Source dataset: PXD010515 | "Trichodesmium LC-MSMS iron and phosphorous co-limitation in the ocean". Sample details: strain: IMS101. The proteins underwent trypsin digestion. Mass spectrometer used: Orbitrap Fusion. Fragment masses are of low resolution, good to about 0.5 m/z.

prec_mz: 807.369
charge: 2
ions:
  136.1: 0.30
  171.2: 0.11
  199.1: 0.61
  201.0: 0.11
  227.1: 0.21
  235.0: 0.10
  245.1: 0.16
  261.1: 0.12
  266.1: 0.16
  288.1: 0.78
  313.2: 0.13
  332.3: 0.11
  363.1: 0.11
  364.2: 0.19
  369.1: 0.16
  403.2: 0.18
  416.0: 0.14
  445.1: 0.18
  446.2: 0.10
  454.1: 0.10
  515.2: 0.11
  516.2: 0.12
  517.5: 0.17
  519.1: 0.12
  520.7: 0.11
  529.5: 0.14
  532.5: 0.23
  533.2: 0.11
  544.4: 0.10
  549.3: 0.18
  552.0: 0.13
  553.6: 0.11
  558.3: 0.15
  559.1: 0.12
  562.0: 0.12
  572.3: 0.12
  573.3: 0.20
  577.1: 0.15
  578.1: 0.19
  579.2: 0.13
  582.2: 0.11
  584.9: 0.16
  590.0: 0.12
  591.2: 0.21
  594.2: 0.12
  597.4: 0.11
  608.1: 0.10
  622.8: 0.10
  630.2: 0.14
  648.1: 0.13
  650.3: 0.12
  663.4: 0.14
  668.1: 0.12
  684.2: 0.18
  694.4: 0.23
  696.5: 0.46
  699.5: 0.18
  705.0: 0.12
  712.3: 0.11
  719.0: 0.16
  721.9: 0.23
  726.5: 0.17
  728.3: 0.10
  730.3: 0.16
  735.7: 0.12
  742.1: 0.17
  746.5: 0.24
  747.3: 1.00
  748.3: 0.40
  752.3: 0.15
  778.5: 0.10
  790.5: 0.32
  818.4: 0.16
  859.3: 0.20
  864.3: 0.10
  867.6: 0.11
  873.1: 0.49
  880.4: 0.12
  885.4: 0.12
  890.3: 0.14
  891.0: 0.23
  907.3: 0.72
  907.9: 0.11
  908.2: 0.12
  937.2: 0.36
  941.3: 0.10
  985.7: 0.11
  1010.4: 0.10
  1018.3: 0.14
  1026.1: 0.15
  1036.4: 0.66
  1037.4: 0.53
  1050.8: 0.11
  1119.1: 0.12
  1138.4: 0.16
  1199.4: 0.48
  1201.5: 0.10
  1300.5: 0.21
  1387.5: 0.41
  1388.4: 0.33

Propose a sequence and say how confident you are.
LLSTYEC[Carbamidomethyl]PSC[Carbamidomethyl]DLR, firm

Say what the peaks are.
747.3 = y6, 288.1 = y2, 907.3 = y7, 1036.4 = y8, 199.1 = a2, 1037.4 = y8 isotope, 1199.4 = y9, 1387.5 = y11, 748.3 = y6 isotope, 1388.4 = y11 isotope, 136.1 = imm Y, 694.4 = y11^2+, 1300.5 = y10, 227.1 = b2, 403.2 = y3, 730.3 = y6-17, 650.3 = y5, 454.1 = y7^2+

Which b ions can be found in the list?
b2.